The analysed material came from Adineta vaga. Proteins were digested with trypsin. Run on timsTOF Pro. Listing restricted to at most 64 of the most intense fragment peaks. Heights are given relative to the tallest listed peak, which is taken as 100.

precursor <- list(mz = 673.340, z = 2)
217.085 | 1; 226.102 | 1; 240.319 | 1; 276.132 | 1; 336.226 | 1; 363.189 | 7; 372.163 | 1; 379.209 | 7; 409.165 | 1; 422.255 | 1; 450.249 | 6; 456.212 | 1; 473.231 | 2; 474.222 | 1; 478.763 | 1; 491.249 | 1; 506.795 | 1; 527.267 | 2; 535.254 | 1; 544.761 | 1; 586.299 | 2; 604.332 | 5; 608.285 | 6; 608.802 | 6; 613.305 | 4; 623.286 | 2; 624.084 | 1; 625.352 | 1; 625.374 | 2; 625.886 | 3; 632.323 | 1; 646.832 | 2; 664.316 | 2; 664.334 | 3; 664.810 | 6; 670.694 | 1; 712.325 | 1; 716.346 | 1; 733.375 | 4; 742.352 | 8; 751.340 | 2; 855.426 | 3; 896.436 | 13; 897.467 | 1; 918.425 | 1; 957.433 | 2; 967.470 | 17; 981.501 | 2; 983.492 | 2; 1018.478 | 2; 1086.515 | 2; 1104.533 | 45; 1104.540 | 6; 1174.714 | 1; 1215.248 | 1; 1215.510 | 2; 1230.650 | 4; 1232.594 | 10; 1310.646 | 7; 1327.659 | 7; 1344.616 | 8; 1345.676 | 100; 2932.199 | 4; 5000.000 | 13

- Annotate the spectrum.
  y3 363.189
y4 491.249
y5 604.332
y6 733.375
y7 896.436
y8 967.470
y9 1104.533
y10 1232.594
b3 379.209
b4 450.249
b5 613.305
b6 742.352
b7 855.426
b8 983.492
y4-H2O 473.231
y4-NH3 474.222
y6-NH3 716.346
y9-H2O 1086.515
y10-NH3++ 608.285
a4 422.255
precursor-H2O++ 664.334
precursor 1345.676

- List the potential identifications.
  LQHAYEIQSEK
Certainty: confident, 99%

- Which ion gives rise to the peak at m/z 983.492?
  m/z 983.492 is assigned as b8, that is, the first 8 residues (LQHAYEIQ), charge 1+.